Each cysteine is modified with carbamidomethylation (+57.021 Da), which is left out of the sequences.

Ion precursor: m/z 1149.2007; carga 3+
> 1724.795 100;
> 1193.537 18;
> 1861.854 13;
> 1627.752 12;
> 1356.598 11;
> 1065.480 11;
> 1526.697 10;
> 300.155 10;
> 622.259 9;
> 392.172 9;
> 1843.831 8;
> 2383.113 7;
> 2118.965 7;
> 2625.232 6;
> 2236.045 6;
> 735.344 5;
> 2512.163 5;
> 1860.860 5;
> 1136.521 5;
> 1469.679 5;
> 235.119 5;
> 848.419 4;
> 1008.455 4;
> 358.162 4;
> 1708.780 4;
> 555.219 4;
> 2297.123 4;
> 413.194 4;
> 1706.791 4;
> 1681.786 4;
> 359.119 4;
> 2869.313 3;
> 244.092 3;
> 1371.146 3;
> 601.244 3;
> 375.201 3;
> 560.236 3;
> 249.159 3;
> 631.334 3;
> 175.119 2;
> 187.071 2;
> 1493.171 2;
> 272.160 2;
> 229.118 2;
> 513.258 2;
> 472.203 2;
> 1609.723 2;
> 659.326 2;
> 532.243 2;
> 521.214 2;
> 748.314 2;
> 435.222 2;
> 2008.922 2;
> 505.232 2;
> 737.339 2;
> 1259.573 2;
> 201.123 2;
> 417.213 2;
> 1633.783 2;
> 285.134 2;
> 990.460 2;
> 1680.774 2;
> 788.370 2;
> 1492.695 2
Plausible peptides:
  ADLYNEDLEFVQFHPTGIYGAGCLITEGCR [near certain]
Mods: only the fixed ones
Elemental formula: C152H225N39O49S2
Calculated monoisotopic mass: 3444.5755 Da
Backbone bonds with an ion: 24 of 29
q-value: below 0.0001
Protein: FAD-dependent oxidoreductase 2 FAD-binding domain-containing protein (g.39757, A0A1B6GX47)
Precursor neutral mass: 3444.580 Da
Peak labels: 175.119 -> y(1)+; 392.172 -> y(3)+; 521.214 -> y(4)+; 622.259 -> y(5)+; 735.344 -> y(6)+; 848.419 -> y(7)+; 1008.455 -> y(8)+; 1065.480 -> y(9)+; 1136.521 -> y(10)+; 1193.537 -> y(11)+; 1356.598 -> y(12)+; 1469.679 -> y(13)+; 1526.697 -> y(14)+; 1627.752 -> y(15)+; 1724.795 -> y(16)+; 1861.854 -> y(17)+; 2008.922 -> y(18)+; 2236.045 -> y(20)+; 2383.113 -> y(21)+; 2512.163 -> y(22)+; 2625.232 -> y(23)+; 2869.313 -> y(25)+; 187.071 -> b(2)+; 300.155 -> b(3)+; 990.460 -> y(8)-H2O+; 1609.723 -> y(15)-H2O+; 1706.791 -> y(16)-H2O+; 1843.831 -> y(17)-H2O+; 2118.965 -> y(19)-H2O+; 560.236 -> b(5)-NH3+; 272.160 -> a(3)+; 201.123 -> int(DL-CO); 229.118 -> int(DL); 235.119 -> int(HP); 244.092 -> int(NE); 285.134 -> int(FH); 358.162 -> int(EDL); 359.119 -> int(NED); 375.201 -> int(FVQ); 413.194 -> int(QFH); 435.222 -> int(TGIY); 472.203 -> int(NEDL)

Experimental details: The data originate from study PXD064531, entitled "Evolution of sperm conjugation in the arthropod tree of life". Experimental condition: organism: Cuerna striata; material: spermatostyles (pooled from several males); extract: SDS-PAGE gel slice, in-gel tryptic digest; fraction: gel slice 3. The enzyme used for digestion was trypsin. Instrument: Orbitrap Fusion Lumos.